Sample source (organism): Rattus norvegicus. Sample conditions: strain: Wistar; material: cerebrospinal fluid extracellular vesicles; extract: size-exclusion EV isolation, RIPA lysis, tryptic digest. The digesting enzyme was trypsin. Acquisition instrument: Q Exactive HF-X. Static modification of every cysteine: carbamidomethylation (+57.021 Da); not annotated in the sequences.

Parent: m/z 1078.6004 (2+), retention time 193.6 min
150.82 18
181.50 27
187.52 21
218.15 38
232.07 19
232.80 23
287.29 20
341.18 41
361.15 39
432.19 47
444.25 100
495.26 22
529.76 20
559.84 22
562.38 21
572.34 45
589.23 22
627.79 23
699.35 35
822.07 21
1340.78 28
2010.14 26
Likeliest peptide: SLCALTAVDQSVLLLKPEAK
Estimated probability: 0.90
Modified residues: only the fixed ones
Chemical formula: C95H166N24O30S
Calculated monoisotopic mass: 2155.1922 Da
Backbone bonds with an ion: 6 of 19
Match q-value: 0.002
Order not shown by the fragments: S1-C3, L5-V8, D9-L15, P17-E18, A19-K20
Annotated peaks: {"218.15": "y2", "232.07": "CA internal", "361.15": "b3", "432.19": "b4", "444.25": "y4", "572.34": "y5", "699.35": "b7-H2O", "1340.78": "y12"}